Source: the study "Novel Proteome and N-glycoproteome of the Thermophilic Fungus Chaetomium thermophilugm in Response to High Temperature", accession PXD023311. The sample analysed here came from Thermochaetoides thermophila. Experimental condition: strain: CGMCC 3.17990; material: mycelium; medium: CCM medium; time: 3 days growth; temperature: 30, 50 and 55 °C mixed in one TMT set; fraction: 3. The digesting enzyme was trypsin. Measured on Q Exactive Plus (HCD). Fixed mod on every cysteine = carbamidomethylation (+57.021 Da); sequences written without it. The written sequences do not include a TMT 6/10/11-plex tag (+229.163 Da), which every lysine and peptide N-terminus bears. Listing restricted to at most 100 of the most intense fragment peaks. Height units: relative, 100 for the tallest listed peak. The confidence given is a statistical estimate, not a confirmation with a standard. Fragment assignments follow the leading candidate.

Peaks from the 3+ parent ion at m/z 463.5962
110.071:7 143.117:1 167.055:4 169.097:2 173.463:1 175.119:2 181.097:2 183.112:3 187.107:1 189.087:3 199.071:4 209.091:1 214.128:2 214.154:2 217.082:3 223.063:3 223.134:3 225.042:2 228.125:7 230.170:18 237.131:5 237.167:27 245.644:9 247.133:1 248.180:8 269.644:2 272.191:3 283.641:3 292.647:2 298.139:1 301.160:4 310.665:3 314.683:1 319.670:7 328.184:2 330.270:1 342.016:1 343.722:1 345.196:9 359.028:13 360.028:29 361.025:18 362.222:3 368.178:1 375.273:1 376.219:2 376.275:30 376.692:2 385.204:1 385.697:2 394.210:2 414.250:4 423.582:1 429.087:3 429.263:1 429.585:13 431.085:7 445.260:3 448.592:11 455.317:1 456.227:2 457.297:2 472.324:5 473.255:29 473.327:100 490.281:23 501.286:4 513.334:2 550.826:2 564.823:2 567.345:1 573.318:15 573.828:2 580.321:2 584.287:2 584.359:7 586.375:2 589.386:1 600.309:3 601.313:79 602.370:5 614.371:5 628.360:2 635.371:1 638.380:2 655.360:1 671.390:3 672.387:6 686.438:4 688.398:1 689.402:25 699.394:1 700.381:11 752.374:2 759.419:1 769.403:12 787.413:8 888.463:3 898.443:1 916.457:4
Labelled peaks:
376.275  y1
473.327  y2
237.167  y2²⁺
602.370  y3
689.402  y4
345.196  b1
473.255  b2
601.313  b3
700.381  b4
787.413  b5
916.457  b6
455.317  y2-H2O
584.359  y3-H2O
671.390  y4-H2O
456.227  b2-NH3
584.287  b3-NH3
769.403  b5-H2O
898.443  b6-H2O
445.260  a2
573.318  a3
672.387  a4
759.419  a5
888.463  a6
169.097  internal VS-H2O
187.107  internal VS
189.087  internal SE-CO
199.071  internal SE-H2O
217.082  internal SE
230.170  cleaved tag
Interpretation: DQQVSEPK
How sure: almost certain, 99%
Runners-up: none
Formula: C54[13C]8H103N13[15N]2O20; Mass error: -3.2 ppm; Matched intensity: 60%; Backbone bonds with an ion: 7 of 7; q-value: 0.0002; Species: Chaetomium thermophilum